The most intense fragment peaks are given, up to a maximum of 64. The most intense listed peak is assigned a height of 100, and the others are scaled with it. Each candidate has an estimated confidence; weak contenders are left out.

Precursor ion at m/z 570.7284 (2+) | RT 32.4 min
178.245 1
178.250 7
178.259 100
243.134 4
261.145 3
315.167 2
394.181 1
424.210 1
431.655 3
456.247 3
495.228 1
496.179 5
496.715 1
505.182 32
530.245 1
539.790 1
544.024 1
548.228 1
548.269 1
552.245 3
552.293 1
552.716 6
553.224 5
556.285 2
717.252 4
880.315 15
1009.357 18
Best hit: HESM[+15.9949]ESYEL
Posterior probability: 90%
Modified residues: oxidation on M4
Precursor error: -1.6 ppm
Bonds covered: 3 of 8
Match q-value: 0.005
From protein: Matrix Gla protein (MGP, P08493)
Observed mass: 1139.442 Da
Peak identities: 261.145 y2, 424.210 y3, 717.252 b6, 880.315 b7, 1009.357 b8, 505.182 b8(2+), 243.134 y2-H2O, 431.655 b7-H2O(2+), 496.179 b8-H2O(2+)

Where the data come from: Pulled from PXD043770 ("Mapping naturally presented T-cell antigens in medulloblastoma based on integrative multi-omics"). Sample source (organism): Homo sapiens. Which protease was used? None; the peptides were measured undigested. MS2 spectra: CID, acquired on Orbitrap Fusion Lumos.